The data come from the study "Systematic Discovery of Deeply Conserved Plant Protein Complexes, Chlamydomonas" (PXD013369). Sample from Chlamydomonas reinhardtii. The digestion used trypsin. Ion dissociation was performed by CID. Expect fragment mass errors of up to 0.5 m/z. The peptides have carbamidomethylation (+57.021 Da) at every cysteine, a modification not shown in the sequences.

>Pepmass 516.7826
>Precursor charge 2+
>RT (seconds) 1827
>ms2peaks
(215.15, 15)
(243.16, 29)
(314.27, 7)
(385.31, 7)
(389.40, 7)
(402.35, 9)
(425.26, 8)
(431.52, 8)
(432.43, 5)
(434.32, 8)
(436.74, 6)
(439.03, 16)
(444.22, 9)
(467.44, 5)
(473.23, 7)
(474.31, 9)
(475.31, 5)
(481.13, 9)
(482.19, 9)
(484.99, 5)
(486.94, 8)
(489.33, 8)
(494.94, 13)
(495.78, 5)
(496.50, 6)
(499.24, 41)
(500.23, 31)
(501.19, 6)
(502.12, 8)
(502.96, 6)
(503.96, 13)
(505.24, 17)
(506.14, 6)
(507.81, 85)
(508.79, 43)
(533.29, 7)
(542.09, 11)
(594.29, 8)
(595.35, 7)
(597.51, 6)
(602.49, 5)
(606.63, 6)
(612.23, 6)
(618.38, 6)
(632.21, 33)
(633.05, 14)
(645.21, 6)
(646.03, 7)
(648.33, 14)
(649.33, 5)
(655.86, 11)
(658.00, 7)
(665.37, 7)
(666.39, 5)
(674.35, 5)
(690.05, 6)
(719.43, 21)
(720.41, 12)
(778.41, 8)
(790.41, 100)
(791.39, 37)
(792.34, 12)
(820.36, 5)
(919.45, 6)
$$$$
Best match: LEAADVSSLK
Reliability: 0.99
Monoisotopic mass: 1031.5499 Da; Explained intensity: 42%; Precursor neutral mass: 1031.551 Da; Stretches of unproven order: S7-K10
Fragment annotation: a(2) at 215.15, b(2) at 243.16, b(3) at 314.27, b(4) at 385.31, y(4) at 434.32, b(5)-H2O at 482.19, parent-H2O++ at 507.81, y(5) at 533.29, y(6) at 648.33, y(6) iso1 at 649.33, y(7) at 719.43, y(7) iso1 at 720.41, y(8) at 790.41, y(8) iso1 at 791.39, y(9) at 919.45